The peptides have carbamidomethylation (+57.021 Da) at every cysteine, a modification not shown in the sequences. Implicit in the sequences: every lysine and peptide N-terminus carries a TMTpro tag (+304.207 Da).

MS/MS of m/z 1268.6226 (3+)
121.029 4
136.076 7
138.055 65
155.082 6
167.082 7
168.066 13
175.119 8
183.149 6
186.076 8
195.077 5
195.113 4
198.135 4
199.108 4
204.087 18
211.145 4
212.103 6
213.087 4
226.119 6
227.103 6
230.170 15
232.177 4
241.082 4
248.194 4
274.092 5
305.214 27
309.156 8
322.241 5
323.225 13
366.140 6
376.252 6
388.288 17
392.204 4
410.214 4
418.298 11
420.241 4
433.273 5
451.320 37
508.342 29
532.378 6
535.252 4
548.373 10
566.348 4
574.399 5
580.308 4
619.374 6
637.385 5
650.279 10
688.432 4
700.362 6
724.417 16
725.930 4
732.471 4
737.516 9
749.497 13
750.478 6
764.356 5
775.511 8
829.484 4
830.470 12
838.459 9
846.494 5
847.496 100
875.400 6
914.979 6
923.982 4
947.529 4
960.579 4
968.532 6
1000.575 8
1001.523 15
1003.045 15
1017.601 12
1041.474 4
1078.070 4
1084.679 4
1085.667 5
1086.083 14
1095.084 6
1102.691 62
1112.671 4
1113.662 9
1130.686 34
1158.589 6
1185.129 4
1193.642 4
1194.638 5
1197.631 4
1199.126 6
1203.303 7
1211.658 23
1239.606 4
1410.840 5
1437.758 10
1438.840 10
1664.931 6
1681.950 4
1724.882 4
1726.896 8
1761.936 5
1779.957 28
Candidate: LRTGDLGIPPNPEDRS(ph)PS(ph)PEPIYNSEGK
Confidence in the match: 99%
Mods: phosphorylation on S16 and phosphorylation on S18
Molecular formula: C147[13C]14H259N39[15N]4O58P2
Calculated mass: 3802.8465 Da
Precursor mass error: -0.2 ppm
Matched intensity: 58%
Bond coverage: 19 of 27
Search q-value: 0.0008
Organism: Mus musculus
Neutral mass: 3802.846 Da
Stretches of unproven order: T3-G4, P9-N11, P12-E13, S16-S18, P19-E20, P21-I22
Peak annotations:
136.076 immonium Y
183.149 internal-IP-CO
195.113 internal-PP
199.108 internal-PE-CO
211.145 internal-IP
212.103 internal-PN
227.103 internal-PE
305.214 cleaved tag
309.156 internal-PPN
418.298 b1
451.320 y1
508.342 y2
535.252 internal-PPNPE
574.399 b2
619.374 y3-H2O
637.385 y3
650.279 internal-PPNPED
724.417 y4
732.471 b4
829.484 b5-H2O
830.470 b5-NH3
838.459 y5
847.496 b5
960.579 b6
968.532 b15^2
1000.575 b7-NH3
1001.523 y6
1003.045 b16-H3PO4^2
1017.601 b7
1102.691 a8
1112.671 b8-H2O
1113.662 b8-NH3
1130.686 b8
1193.642 y8-H2O
1194.638 y8-NH3
1211.658 y8
1410.840 a11
1437.758 y10
1438.840 b11
1664.931 b13
1761.936 b14-H2O
1779.957 b14

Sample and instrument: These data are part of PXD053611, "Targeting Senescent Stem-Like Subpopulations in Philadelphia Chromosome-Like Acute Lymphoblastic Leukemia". The sample originates from Mus musculus. Sample details: run type: fraction series; material: leukemia cells from xenograft; health: CRLF2-rearranged Ph-like B-cell acute lymphoblastic leukemia; treatment: ruxolitinib in vivo; extract: TiO2 phosphopeptide enrichment; mixed channels: ruxolitinib 0, 3, 7, 28, 56 days in two xenograft models; fraction: 18. Proteins were cut into peptides with trypsin. Fragment spectra were generated by HCD and measured on Q Exactive HF.